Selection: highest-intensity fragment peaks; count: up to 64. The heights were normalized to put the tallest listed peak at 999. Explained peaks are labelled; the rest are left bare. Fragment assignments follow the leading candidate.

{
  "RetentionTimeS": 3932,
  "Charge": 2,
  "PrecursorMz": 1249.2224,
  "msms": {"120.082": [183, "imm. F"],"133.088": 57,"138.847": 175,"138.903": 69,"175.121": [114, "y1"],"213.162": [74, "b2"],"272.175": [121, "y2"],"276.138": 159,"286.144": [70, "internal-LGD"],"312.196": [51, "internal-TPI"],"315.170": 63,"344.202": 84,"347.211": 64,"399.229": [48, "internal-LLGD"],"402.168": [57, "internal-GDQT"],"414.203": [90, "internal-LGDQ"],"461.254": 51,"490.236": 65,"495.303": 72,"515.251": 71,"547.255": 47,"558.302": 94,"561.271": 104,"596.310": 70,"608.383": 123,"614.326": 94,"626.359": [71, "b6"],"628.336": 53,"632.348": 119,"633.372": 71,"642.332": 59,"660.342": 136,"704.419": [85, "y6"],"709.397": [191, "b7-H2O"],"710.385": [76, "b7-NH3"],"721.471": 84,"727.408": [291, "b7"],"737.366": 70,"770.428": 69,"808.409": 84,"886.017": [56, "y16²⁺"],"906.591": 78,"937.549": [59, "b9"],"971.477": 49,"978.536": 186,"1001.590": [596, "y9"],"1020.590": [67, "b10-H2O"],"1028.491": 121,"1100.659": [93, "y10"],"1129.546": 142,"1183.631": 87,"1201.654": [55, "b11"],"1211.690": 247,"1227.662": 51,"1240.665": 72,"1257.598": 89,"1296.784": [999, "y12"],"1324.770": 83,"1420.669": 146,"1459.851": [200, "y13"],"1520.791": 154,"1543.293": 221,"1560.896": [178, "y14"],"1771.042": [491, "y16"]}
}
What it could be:
* VLLGDQTPITYPVVPTVAFTLPR (99%)
PTMs: none
Formula: C118H189N27O32
Monoisotopic mass: 2496.3992 Da
Species: Leuconostoc gasicomitatum
Observed mass: 2496.430 Da
Residues the ladder does not order: V1-L2, L3-Q6, P8-I9, P12-V13, P15-V17, A18-L21

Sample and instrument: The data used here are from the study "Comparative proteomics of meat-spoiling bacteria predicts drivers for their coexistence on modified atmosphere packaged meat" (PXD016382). Protein digestion was performed with trypsin. Precursors were fragmented using HCD; instrument: Q Exactive HF-X.